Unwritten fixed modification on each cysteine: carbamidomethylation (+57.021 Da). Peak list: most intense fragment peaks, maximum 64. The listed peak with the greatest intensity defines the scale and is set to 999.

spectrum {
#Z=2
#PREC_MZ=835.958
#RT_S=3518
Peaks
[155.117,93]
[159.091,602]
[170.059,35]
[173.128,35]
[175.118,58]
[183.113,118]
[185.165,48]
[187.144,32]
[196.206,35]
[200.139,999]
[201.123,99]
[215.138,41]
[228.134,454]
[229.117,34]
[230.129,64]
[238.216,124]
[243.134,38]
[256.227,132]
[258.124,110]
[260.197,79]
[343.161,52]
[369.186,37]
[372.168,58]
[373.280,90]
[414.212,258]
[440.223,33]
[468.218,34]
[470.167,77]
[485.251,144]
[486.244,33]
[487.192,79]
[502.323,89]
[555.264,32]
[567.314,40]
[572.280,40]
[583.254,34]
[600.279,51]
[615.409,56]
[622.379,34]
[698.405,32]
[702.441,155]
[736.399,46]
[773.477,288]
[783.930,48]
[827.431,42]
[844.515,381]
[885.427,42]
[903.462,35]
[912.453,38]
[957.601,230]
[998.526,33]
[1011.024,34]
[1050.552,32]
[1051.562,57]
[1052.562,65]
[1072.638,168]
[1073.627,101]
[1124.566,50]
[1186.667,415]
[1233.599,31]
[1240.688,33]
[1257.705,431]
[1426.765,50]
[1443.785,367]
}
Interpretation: NIWANDLAASLELLK (very strong, 99%)
Modified residues: none; Formula: C76H123N19O23; Matched intensity: 76%; Cleavages seen: 11 of 14; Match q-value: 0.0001
Marked peaks:
260.197,y2 +LK
373.280,y3 +L
502.323,y4 +E
615.409,y5 +L
702.441,y6 +S
773.477,y7 +A
844.515,y8 +A
957.601,y9 +L
1186.667,y11 +ND
1257.705,y12 +A
1443.785,y13 +W
228.134,b2 +NI
414.212,b3 +W
485.251,b4 +A
1240.688,y12-NH3
1426.765,y13-NH3
200.139,a2
173.128,int(SL-CO)
183.113,int(SL-H2O)
201.123,int(SL)
215.138,int(LE-CO)
229.117,int(DL)
230.129,int(WA-CO)
243.134,int(LE)
258.124,int(WA)
343.161,int(NDL)
372.168,int(WAN)
487.192,int(WAND)
159.091,Imm-W

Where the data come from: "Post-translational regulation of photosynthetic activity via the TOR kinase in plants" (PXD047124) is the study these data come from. Species sampled: Nicotiana benthamiana. Sample details: material: leaf; treatment: biotin labelling; time: 2 h; extract: streptavidin enrichment of biotinylated proteins. The digest was prepared with trypsin. Instrument: Q Exactive (fragmentation by HCD).